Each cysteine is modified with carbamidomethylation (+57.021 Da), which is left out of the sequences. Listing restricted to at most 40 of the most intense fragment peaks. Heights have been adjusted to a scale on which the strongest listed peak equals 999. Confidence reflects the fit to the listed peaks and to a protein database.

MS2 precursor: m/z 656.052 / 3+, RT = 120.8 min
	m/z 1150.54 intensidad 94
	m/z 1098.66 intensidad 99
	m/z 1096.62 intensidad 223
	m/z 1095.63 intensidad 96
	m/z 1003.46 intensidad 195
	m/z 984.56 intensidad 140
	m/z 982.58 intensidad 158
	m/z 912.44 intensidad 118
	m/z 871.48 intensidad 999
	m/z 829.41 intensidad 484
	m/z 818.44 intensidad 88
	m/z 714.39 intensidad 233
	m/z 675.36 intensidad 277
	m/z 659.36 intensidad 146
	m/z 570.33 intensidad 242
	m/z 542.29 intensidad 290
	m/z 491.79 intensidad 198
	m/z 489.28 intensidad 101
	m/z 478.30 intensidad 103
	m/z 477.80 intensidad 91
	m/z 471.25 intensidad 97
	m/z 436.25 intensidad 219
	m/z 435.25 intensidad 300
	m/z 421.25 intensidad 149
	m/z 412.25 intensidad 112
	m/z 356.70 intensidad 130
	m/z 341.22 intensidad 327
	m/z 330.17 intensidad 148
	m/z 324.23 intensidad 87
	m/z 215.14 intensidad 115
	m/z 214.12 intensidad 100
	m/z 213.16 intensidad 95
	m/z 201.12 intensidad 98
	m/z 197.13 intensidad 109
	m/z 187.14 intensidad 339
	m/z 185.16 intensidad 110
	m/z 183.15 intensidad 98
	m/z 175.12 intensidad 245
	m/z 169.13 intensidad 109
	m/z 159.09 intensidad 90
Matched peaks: y1 +R = 175.12; y4 +SQV = 489.28; y5 +W = 675.36; y7 +PV = 871.48; y7++ = 436.25; y8 +I = 984.56; b4 = 421.25; b6 +HT = 659.36; b8++ +PI = 435.25; b9 +I = 982.58; b9++ = 491.79; PV-CO internal = 169.13; PV internal = 197.13; PII internal = 324.23; immonium W = 159.09
Suggested sequence: HLGLHTPIIIPVWSQVR
Estimated confidence: tentative
Alternative assignments: HIGIHTPIIIPVWSQVR - tentative
Mass alone cannot separate the I and L versions.
Measured neutral mass: 1965.134 Da

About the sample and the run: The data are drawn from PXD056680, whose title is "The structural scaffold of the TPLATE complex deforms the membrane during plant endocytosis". Sample organism: Arabidopsis thaliana. The proteins underwent trypsin digestion.